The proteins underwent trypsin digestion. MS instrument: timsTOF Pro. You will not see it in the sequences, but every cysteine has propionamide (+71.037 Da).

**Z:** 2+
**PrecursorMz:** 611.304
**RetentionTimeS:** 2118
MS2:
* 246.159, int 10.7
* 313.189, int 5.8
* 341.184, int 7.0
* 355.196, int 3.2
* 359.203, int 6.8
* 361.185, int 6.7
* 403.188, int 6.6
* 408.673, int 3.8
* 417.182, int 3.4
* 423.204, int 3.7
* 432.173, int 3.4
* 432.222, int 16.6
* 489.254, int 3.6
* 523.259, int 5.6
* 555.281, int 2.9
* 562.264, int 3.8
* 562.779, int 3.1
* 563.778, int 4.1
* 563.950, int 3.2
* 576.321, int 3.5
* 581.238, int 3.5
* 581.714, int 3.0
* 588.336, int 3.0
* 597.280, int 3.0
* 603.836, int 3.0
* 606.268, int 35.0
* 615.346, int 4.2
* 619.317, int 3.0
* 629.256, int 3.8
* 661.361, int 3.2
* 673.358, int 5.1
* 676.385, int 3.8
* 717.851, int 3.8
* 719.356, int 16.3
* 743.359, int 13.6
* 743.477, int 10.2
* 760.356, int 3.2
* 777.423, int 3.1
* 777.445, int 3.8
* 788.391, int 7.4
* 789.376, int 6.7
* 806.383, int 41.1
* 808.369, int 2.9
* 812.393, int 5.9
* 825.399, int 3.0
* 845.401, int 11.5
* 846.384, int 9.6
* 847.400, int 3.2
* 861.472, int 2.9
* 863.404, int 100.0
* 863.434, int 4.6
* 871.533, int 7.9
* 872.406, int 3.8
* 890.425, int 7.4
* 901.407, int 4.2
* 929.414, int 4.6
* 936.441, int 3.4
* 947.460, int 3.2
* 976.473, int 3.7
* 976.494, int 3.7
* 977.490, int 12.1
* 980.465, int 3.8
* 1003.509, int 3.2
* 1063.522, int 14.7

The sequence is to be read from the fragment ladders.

For precursor m/z 611.304 and charge 2+: neutral mass 1220.593 Da.

y series, read from the C-terminus, beginning at water plus a proton (19.018):
y2 246.159: +227.141 = tentatively A + R, or L/I + N, or Q + V, order unknown
y3 361.185: +115.026 = D
y4 432.222: +71.037 = A
y5 606.268: +174.046 = C(+71.04)
y6 719.356: +113.088 = L/I
y7 806.383: +87.027 = S
y8 863.404: +57.021 = G
y9 976.494: +113.090 = L/I
y10 1063.522: +87.028 = S
Subtracting the last y ion from MH+: 158.08 = tentatively A + S, or G + T, order unknown

Together the steps give <158.08>SLGSLCAD<227.141>, with each open stretch written as its mass. Any L could be I.

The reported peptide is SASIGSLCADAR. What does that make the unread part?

SA accounts for the 158.08 gap (calc. 158.069).
AR accounts for the 227.141 gap (calc. 227.138).
Total: 1220.582 Da calculated, 1220.593 Da from the precursor.

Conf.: 0.99
Peak identities:
mz,ion
246.159,y_2
361.185,y_3
432.222,y_4
606.268,y_5
719.356,y_6
806.383,y_7
863.404,y_8
976.494,y_9
1063.522,y_10
845.401,y_8-H2O
846.384,y_8-NH3
423.204,y_8-H2O++
523.259,y_10-H2O++
341.184,b_4-H2O